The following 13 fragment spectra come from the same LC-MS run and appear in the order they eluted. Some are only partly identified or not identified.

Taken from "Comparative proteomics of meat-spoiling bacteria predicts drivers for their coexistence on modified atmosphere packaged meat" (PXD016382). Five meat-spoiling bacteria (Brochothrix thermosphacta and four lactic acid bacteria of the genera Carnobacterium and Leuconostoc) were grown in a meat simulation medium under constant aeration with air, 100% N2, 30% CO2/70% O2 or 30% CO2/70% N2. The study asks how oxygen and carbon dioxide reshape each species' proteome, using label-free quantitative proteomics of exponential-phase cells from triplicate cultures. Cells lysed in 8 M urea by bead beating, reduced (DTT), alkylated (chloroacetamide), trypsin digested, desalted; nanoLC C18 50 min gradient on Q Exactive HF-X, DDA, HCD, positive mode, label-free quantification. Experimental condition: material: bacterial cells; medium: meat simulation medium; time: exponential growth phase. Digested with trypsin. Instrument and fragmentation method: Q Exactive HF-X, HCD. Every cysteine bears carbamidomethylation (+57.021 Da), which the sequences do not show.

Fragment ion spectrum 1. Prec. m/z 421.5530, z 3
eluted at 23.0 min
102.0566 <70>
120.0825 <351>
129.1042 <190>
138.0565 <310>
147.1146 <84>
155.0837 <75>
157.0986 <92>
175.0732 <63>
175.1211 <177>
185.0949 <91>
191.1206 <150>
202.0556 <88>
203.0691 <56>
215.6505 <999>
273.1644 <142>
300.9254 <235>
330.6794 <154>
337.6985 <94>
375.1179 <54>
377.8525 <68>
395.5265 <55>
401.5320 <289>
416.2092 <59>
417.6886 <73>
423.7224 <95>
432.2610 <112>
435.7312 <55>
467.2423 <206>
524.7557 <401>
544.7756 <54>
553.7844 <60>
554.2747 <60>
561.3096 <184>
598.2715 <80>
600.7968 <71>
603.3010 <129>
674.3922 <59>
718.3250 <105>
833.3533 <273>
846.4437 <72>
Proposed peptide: RVMTDDDVRR
Match confidence: 75%
Measured neutral mass: 1261.637 Da
Fragment annotation: 175.1211 [y1], 215.6505 [y3 2+], 273.1644 [y4 2+], 330.6794 [y5 2+], 603.3010 [b5], 718.3250 [b6], 833.3533 [b7], 120.0825 [b2-NH3 2+]

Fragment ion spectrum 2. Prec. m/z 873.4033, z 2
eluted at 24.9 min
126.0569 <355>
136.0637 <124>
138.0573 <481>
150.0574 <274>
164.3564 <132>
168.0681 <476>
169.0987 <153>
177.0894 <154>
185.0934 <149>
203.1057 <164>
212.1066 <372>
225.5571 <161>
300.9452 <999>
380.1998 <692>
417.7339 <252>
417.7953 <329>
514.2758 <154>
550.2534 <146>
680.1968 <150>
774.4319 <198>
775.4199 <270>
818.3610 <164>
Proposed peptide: none found
Measured neutral mass: 1744.792 Da

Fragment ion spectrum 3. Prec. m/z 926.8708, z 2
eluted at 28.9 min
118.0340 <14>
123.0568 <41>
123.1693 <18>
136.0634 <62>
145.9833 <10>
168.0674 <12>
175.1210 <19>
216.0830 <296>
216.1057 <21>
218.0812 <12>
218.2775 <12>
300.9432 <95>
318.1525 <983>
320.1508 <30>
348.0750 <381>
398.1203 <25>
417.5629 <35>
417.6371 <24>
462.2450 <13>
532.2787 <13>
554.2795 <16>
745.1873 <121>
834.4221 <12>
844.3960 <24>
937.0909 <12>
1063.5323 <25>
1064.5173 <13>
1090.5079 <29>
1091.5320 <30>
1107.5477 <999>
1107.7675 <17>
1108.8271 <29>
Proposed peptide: unidentified
Measured neutral mass: 1851.727 Da

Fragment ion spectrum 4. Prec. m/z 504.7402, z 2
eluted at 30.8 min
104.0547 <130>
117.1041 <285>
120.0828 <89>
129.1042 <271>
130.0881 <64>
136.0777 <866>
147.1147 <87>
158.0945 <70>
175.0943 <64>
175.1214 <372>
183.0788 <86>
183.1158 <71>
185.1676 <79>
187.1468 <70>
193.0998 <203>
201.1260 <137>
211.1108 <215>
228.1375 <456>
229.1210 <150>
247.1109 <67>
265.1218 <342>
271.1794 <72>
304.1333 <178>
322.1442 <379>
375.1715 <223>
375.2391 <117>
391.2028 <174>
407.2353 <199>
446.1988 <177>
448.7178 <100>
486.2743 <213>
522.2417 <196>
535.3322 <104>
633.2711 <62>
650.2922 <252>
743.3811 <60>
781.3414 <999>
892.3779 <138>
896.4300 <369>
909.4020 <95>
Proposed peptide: VQMQMSER
Match confidence: 98%
Mods: none
Molecular formula: C39H69N13O14S2
Calculated monoisotopic mass: 1007.4528 Da
Intensity explained: 40%
From protein: bis(5'-nucleosyl)-tetraphosphatase (symmetrical) (yqeK, A0AAW9K8J5)
Position in protein: 24-31
Taxon: Carnobacterium maltaromaticum
Measured neutral mass: 1007.466 Da
Fragment annotation: 175.1214 [y1], 391.2028 [y3], 522.2417 [y4], 650.2922 [y5], 781.3414 [y6], 909.4020 [y7], 228.1375 [b2], 158.0945 [y1-NH3], 633.2711 [y5-NH3], 892.3779 [y7-NH3], 446.1988 [y7-H2O 2+], 211.1108 [b2-NH3], 104.0547 [immonium M]

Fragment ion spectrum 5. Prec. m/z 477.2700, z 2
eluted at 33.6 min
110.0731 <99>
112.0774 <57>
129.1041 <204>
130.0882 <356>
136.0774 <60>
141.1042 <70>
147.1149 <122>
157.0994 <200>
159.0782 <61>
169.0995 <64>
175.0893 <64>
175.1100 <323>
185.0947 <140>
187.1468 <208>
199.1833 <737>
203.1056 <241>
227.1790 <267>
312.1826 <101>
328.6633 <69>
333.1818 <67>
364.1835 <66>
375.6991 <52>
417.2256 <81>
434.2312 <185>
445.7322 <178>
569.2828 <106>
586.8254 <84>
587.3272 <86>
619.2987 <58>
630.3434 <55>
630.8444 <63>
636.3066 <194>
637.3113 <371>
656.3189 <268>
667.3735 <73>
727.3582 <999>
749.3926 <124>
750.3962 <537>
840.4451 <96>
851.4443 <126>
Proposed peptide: unassigned
Measured neutral mass: 952.525 Da

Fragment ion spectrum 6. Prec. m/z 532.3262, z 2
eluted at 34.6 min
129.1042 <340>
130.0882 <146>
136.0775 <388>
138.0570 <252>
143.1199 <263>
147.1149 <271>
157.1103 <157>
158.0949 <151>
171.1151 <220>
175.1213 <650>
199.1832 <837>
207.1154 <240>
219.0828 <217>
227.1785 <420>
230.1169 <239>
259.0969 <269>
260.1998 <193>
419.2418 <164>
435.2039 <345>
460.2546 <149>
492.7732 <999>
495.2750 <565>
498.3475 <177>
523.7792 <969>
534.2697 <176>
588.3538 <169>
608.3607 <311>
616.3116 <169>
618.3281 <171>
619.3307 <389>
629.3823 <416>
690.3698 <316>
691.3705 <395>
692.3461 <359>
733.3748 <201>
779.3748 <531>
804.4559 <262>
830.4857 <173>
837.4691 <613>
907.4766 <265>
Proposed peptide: LLTQLPNHK
Match confidence: 80%
Measured neutral mass: 1062.638 Da
Fragment annotation: 147.1149 [y1], 495.2750 [y4], 608.3607 [y5], 837.4691 [y7], 419.2418 [y7 2+], 227.1785 [b2], 129.1042 [y1-H2O], 130.0882 [y1-NH3], 199.1832 [a2]
Probably mixed in: RYDLANVGR (2+, m/z 532.29): 175.1213 [y1], 435.2039 [b3], 619.3307 [b5], 629.3823 [y6], 733.3748 [b6], 907.4766 [y8]

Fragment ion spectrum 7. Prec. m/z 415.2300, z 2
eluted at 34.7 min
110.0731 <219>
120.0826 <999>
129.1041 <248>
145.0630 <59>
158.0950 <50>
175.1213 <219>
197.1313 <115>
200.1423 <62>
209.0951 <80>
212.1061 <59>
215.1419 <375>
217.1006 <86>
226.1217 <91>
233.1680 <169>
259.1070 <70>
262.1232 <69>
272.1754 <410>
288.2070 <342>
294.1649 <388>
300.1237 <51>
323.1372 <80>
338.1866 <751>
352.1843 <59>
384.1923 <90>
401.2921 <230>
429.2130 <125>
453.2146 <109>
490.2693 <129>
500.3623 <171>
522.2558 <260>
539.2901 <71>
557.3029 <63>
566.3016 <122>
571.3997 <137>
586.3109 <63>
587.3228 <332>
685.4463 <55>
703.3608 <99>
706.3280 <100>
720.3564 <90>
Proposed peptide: ELPSDIR
Match confidence: 70%
Measured neutral mass: 828.445 Da
Fragment annotation: 175.1213 [y1], 288.2070 [y2], 490.2693 [y4], 587.3228 [y5], 294.1649 [y5 2+], 158.0950 [y1-NH3], 215.1419 [a2], 300.1237 [int. PSD]

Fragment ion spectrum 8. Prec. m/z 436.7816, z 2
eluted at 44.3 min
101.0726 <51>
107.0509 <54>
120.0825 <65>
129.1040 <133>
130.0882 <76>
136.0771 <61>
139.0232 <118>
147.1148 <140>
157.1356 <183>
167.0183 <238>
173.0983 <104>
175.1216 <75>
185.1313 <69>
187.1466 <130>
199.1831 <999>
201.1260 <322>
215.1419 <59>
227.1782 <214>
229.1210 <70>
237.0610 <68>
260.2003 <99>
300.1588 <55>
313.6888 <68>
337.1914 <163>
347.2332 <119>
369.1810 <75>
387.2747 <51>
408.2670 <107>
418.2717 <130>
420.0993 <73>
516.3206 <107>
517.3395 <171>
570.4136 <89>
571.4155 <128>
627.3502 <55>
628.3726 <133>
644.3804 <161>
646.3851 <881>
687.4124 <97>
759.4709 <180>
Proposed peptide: LIEVASLK
Match confidence: 99%
Mods: none
Molecular formula: C40H73N9O12
Calculated monoisotopic mass: 871.5379 Da
Intensity explained: 60%
From protein: P-type Ca(2+) transporter (RAK27_10050, A0AAW9K9P9)
Position in protein: 159-166
Taxon: Carnobacterium maltaromaticum
Measured neutral mass: 871.549 Da
Fragment annotation: 147.1148 [y1], 260.2003 [y2], 347.2332 [y3], 418.2717 [y4], 517.3395 [y5], 646.3851 [y6], 759.4709 [y7], 227.1782 [b2], 129.1040 [y1-H2O], 130.0882 [y1-NH3], 201.1260 [y4-NH3 2+], 628.3726 [y6-H2O], 199.1831 [a2], 229.1210 [int. EV], 300.1588 [int. EVA]

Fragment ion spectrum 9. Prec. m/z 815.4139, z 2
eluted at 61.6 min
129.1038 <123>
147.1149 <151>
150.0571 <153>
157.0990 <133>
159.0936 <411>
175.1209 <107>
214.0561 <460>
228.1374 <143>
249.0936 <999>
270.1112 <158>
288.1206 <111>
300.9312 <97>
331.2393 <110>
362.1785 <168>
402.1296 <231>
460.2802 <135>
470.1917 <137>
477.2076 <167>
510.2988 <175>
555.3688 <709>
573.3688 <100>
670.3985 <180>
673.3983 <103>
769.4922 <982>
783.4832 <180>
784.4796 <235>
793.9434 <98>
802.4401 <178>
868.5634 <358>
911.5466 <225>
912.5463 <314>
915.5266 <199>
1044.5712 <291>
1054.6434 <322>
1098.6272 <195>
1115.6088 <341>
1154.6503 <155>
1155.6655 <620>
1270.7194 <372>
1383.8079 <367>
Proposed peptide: DGNDLAEIEAAIEAAK
Match confidence: 90%
Mods: none
Molecular formula: C68H112N18O28
Calculated monoisotopic mass: 1628.7893 Da
Intensity explained: 15%
From protein: Transketolase (tkt, A0AAW9JZU0)
Position in protein: 219-234
Taxon: Carnobacterium maltaromaticum
Measured neutral mass: 1628.813 Da
Fragment annotation: 147.1149 [y1], 673.3983 [y7], 802.4401 [y8], 915.5266 [y9], 1044.5712 [y10], 1115.6088 [y11], 402.1296 [b4], 129.1038 [y1-H2O]
Probably mixed in: ASEWGWQIDPLGLR (2+, m/z 814.43): 175.1209 [y1], 288.1206 [b3], 555.3688 [y5], 670.3985 [y6], 783.4832 [y7], 911.5466 [y8], 1154.6503 [y10]

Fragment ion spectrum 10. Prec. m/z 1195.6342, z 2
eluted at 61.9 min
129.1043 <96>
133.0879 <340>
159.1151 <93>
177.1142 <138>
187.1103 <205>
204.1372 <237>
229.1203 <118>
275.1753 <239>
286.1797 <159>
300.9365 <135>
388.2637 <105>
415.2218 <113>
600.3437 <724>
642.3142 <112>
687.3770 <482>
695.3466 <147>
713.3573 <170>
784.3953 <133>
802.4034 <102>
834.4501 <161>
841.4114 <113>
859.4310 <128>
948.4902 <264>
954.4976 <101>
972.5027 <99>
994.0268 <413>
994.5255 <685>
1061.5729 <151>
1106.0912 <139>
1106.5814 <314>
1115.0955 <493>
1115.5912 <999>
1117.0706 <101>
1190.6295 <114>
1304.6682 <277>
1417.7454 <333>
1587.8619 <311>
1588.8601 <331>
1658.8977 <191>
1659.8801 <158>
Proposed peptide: unassigned
Measured neutral mass: 2389.254 Da

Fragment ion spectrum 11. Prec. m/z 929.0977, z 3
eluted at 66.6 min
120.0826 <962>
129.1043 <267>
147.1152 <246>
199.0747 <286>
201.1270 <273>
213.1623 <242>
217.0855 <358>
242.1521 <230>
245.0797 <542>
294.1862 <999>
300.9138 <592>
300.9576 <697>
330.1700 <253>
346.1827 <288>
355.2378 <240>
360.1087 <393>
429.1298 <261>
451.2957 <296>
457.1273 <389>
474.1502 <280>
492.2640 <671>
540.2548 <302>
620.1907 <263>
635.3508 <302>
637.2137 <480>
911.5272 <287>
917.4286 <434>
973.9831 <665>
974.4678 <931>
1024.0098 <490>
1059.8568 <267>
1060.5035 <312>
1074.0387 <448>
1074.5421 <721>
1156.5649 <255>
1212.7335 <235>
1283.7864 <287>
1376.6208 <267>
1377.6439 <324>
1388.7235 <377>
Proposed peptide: no reliable match
Measured neutral mass: 2784.271 Da

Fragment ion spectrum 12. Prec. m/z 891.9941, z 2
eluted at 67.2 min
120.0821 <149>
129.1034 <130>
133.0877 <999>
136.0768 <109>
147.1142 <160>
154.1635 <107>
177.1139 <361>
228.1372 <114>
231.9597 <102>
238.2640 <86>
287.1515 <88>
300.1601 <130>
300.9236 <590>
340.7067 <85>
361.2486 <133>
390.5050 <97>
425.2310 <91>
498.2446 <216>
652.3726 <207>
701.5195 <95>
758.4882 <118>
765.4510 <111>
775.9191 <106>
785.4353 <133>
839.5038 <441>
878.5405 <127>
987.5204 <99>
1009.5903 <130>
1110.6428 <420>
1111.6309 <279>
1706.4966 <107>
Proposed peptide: no confident match
Measured neutral mass: 1781.974 Da

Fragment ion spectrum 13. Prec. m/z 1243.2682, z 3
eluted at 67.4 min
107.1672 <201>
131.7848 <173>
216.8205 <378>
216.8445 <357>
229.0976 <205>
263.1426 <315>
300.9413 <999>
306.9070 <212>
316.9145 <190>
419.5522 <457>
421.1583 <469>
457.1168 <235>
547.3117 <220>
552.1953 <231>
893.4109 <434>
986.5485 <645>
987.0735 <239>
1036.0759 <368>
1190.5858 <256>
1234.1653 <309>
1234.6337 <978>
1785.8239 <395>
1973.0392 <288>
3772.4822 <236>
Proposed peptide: no reliable match
Measured neutral mass: 3726.783 Da